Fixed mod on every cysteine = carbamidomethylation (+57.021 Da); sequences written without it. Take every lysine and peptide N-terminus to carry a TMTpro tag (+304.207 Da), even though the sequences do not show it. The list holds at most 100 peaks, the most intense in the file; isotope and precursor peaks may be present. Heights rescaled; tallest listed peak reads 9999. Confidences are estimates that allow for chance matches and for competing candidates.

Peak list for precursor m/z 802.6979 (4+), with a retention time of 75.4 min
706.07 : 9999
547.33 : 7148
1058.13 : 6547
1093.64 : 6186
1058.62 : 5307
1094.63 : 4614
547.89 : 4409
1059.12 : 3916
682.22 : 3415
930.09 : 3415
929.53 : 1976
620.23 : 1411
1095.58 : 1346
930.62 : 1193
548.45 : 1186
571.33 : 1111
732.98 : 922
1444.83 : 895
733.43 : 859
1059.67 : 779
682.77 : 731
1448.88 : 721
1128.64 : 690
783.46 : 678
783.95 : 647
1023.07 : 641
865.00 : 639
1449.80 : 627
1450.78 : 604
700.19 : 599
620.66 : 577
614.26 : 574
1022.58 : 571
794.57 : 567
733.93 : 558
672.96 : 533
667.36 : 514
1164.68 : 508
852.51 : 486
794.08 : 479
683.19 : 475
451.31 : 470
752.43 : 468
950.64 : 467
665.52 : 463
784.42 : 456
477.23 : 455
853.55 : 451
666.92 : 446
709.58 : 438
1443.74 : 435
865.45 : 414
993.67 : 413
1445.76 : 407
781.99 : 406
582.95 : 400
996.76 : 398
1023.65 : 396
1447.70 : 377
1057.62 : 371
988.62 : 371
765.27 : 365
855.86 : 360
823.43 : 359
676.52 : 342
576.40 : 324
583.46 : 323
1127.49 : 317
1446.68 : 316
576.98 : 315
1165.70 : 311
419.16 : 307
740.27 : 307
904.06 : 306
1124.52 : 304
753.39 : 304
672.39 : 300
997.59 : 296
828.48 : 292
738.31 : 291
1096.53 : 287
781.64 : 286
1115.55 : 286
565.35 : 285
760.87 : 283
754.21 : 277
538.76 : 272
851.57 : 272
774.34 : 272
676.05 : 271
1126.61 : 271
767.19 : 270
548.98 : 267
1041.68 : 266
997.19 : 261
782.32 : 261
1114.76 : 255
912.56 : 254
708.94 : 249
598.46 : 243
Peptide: KNVSINTVTYEWAPPVQNQALAR (almost certain, 99%)
Molecular formula: C132[13C]14H233N35[15N]4O41; Calculated mass: 3206.7697 Da; Precursor mass error: -2.3 ppm; Intensity explained: 30%; Backbone bonds with an ion: 7 of 22; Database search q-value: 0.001; Measured neutral mass: 3206.762 Da; Order not shown by the fragments: K1-N2, S4-V8, T9-E11, P14-Q17, N18-R23
Fragment assignments: 672.39 [y6+]; 1093.64 [y10+]; 547.33 [y10++]; 1164.68 [y11+]; 851.57 [b2+]; 950.64 [b3+]; 732.98 [b8++]; 929.53 [b11++]; 1058.13 [b13++]; 1094.63 [y10+ isotope]; 1165.70 [y11+ isotope]

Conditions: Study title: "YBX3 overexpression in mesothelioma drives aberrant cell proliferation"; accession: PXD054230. The biological source of the sample is Homo sapiens. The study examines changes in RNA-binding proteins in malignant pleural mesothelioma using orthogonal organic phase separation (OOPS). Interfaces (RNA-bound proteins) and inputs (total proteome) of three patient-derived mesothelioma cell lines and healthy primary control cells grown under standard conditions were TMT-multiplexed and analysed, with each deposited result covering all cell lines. Experimental condition: material: cultured cells; mixed conditions: mesothelioma patient-derived cell lines 7T, 8T, 13T and healthy primary control cells. Digested with trypsin. The instrument in this experiment was Orbitrap Fusion Lumos; ions were fragmented by CID. MS2 resolution: low (0.5 m/z tolerance).